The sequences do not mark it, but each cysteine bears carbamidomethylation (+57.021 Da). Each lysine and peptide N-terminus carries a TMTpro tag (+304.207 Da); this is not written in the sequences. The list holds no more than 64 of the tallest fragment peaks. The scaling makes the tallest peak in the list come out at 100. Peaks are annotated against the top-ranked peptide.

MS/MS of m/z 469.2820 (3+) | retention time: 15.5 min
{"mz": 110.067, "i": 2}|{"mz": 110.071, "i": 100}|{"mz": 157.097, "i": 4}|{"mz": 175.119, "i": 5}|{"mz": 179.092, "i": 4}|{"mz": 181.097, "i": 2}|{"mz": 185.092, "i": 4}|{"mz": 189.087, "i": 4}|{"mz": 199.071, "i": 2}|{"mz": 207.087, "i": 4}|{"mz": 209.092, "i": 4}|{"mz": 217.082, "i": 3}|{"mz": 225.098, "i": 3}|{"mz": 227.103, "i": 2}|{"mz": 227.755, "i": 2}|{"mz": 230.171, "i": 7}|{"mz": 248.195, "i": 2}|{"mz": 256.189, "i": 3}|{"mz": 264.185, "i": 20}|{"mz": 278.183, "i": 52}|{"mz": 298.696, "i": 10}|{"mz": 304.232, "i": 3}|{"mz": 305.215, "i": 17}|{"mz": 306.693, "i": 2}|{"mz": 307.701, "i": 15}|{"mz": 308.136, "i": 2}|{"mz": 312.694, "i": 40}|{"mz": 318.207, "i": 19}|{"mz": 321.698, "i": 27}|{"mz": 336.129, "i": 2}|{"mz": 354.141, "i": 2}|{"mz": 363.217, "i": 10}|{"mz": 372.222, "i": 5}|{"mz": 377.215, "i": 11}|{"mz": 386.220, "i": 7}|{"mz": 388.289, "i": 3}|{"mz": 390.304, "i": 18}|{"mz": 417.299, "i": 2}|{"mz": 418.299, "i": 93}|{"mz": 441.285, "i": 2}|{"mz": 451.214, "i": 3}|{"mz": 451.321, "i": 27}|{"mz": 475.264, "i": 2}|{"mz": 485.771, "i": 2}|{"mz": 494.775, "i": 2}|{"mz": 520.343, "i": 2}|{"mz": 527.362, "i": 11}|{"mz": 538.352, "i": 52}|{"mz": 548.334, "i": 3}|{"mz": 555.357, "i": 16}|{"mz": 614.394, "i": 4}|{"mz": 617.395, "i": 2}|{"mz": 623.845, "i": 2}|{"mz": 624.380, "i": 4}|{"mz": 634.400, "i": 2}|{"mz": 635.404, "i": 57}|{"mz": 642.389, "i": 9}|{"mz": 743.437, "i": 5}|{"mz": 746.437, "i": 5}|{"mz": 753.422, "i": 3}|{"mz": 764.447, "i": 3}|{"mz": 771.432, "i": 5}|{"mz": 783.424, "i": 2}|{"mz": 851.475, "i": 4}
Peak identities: 451.321 [y1 +K], 538.352 [y2 +S], 635.404 [y3 +P], 318.207 [y3++], 764.447 [y4 +E], 851.475 [y5 +S], 494.775 [y6++ +H], 418.299 [b1 +L], 555.357 [b2 +H], 278.183 [b2++], 642.389 [b3 +S], 321.698 [b3++], 771.432 [b4 +E], 386.220 [b4++], 520.343 [y2-H2O], 617.395 [y3-H2O], 746.437 [y4-H2O], 485.771 [y6-H2O++], 624.380 [b3-H2O], 312.694 [b3-H2O++], 753.422 [b4-H2O], 377.215 [b4-H2O++], 390.304 [a1], 527.362 [a2], 614.394 [a3], 743.437 [a4], 157.097 [int. PS-CO], 185.092 [int. PS], 189.087 [int. SE-CO], 199.071 [int. SE-H2O], 207.087 [int. HS-H2O], 209.092 [int. EP-H2O], 217.082 [int. SE], 225.098 [int. HS], 227.103 [int. EP], 336.129 [int. HSE-H2O], 354.141 [int. HSE], 110.071 [immonium H], 305.215 [cleaved tag]
Proposed peptide: LHSEPSK - weak; alternatively IHSEPSK - weak
Precursor neutral mass: 1404.824 Da

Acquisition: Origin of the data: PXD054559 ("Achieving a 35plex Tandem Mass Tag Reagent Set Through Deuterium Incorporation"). The biological source of the sample is Homo sapiens. Conditions of this sample: material: cells. The protease here was trypsin. Fragment ions were generated by HCD.